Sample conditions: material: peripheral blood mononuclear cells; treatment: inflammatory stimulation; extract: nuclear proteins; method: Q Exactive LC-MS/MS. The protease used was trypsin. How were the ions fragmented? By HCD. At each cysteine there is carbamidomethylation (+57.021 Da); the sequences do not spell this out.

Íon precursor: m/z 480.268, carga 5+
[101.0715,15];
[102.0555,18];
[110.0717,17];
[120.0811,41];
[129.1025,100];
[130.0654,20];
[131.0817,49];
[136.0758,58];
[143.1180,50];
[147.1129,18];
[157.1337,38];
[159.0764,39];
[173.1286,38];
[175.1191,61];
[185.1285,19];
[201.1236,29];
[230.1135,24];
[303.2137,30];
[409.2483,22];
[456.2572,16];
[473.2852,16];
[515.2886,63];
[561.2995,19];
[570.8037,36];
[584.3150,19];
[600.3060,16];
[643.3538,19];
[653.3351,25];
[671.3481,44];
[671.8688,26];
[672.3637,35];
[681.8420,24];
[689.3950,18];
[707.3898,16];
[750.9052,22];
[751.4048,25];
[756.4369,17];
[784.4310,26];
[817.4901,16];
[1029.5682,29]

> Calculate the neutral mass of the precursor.
In daltons, 2396.304, from (m/z − 1.00728) × 5.

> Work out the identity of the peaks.
175.12 [y1 +R]; 303.21 [y2 +K]; 561.30 [y4 +EE]; 689.40 [y5 +K]; 817.49 [y6 +K]; 409.25 [y6 2+]; 1029.57 [y8 +PD]; 515.29 [y8 2+]; 671.87 [y11 2+ +AIE]; 707.39 [y12 2+ +A]; 750.91 [y13 2+ +S]; 456.26 [b4]; 584.32 [b5 +Q]; 671.35 [b6 +S]; 784.43 [b7 +L]; 672.36 [y5-NH3]; 570.80 [y9-H2O 2+]; 120.08 [b2-NH3 2+]; 653.34 [b6-H2O]; 643.35 [a6]; 756.44 [a7]; 131.08 [SA-CO internal]; 157.13 [AI-CO internal]; 159.08 [SA internal]; 173.13 [SL-CO internal]; 185.13 [AI internal]; 201.12 [SL internal]; 230.11 [SAA internal]; 101.07 [imm. Q]; 102.06 [imm. E]; 751.40 [y13 2+ 13C]

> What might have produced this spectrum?
- VREAQSLISAAIEPDKKEEKR | 99%

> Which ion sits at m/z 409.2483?
m/z 409.2483 is due to y6 2+, that is, the last 6 residues (KKEEKR), charge 2+.